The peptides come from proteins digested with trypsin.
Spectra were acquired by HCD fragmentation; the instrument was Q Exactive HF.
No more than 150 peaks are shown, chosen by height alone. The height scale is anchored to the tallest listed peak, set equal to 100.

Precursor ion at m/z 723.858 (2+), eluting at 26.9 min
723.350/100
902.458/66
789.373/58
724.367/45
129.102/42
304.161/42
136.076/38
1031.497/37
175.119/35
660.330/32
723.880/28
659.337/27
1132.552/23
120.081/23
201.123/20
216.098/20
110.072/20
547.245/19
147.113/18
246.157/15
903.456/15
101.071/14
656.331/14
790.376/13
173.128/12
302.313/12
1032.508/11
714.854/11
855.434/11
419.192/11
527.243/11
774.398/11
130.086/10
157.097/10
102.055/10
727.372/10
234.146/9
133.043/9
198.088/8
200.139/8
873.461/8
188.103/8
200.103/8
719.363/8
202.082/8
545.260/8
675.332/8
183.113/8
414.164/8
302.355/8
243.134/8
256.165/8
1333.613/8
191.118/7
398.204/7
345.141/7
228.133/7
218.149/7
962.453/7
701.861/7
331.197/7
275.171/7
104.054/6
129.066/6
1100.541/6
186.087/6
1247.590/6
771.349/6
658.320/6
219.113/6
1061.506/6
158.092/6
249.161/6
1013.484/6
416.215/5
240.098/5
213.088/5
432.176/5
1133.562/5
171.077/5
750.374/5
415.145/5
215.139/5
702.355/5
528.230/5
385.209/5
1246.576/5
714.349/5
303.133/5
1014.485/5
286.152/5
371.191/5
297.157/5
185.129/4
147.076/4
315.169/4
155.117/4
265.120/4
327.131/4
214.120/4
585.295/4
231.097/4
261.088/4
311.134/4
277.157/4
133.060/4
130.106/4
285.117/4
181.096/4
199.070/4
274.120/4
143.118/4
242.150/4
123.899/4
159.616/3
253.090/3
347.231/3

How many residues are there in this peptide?
A total of 12 residues.

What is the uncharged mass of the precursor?
1445.701 Da = 2 × (m/z − 1.00728).

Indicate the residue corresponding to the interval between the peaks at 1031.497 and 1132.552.
The two peaks differ by 101.055; this matches threonine (T), residue mass 101.048.

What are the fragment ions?
  101.071 immonium Q
  102.055 immonium E
  158.092 y1-NH3
  173.128 a2
  175.119 y1
  183.113 b2-H2O
  188.103 internal NT-CO
  198.088 internal NT-H2O
  201.123 b2
  202.082 internal SN
  213.088 internal TE-H2O
  215.139 internal EI-CO
  216.098 internal NT
  231.097 internal TE
  242.150 internal LQ
  243.134 internal EI
  286.152 y2-H2O
  297.157 b3-H2O
  304.161 y2
  315.169 b3
  327.131 internal NTE-H2O
  345.141 internal NTE
  371.191 internal ELQ
  398.204 b4-H2O
  416.215 b4
  419.192 y3
  527.243 b5-H2O
  528.230 b5-NH3
  545.260 b5
  547.245 y4
  658.320 y11-H2O 2+
  660.330 y5
  714.854 p-H2O 2+
  771.349 y6-H2O
  789.373 y6
  790.376 y6 iso1
  902.458 y7
  903.456 y7 iso1
  1013.484 y8-H2O
  1014.485 y8-H2O iso1
  1031.497 y8
  1032.508 y8 iso1
  1132.552 y9
  1133.562 y9 iso1
  1246.576 y10
  1247.590 y10 iso1
  1333.613 y11

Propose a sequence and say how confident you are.
* LSNTEIELQDER - 99%